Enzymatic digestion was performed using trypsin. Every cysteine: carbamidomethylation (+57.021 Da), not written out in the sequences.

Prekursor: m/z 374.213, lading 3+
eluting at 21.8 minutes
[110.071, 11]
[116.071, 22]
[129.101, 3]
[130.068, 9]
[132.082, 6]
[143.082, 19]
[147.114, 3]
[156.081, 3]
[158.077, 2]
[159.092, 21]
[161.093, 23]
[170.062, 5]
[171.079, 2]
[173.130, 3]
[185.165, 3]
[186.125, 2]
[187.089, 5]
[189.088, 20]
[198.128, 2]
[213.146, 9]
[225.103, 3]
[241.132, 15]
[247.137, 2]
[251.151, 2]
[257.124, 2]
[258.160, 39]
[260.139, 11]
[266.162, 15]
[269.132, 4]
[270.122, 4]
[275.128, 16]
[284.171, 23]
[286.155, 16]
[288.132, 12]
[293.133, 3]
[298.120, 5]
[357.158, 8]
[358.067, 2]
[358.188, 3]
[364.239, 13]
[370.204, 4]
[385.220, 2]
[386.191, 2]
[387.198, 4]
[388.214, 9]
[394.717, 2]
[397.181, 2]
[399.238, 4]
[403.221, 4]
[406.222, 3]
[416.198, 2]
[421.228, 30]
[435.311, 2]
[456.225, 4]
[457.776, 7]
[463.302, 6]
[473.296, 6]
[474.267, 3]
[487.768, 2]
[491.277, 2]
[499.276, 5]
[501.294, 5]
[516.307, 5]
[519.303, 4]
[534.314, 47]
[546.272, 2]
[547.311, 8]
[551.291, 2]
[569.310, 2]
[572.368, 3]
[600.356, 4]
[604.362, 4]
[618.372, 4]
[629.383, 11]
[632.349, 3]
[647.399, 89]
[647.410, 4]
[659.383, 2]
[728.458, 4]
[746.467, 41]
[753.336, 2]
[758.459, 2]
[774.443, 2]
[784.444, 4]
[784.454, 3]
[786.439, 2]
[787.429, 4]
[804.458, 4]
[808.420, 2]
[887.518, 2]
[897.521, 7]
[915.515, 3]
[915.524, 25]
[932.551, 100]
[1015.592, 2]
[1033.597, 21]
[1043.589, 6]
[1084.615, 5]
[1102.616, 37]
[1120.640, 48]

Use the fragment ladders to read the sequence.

Neutral precursor mass: 1119.617 Da, from m/z 374.213 at charge 3+.

We read the y series from the C-terminus, starting from water plus a proton (19.018):
y1 147.114: +128.096 = K
y2 284.171: +137.057 = H
y3 421.228: +137.057 = H
y4 534.314: +113.086 = L/I
y5 647.399: +113.085 = L/I
y6 746.467: +99.068 = V
y7 932.551: +186.084 = W
y8 1033.597: +101.046 = T
Going from the last y ion to the whole peptide (MH+): 87.03 = S

It matches STWVILHHK, which is 1119.619 Da by calculation. The masses do not tell L from I, so that choice is not read from the ladders.

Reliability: 99%
Assignments: 147.114 (y1), 284.171 (y2), 421.228 (y3), 534.314 (y4), 647.399 (y5), 746.467 (y6), 932.551 (y7), 1033.597 (y8), 189.088 (b2), 487.768 (b8^2+), 129.101 (y1-H2O), 266.162 (y2-H2O), 403.221 (y3-H2O), 516.307 (y4-H2O), 915.524 (y7-NH3), 1015.592 (y8-H2O), 171.079 (b2-H2O), 357.158 (b3-H2O), 456.225 (b4-H2O), 569.310 (b5-H2O), 161.093 (a2), 251.151 (internal LH), 258.160 (internal WV-CO), 260.139 (internal TW-CO), 270.122 (internal TW-H2O), 286.155 (internal WV), 288.132 (internal TW), 399.238 (internal WVI), 463.302 (internal VILH), 501.294 (internal ILHH), 110.071 (immonium H), 159.092 (immonium W)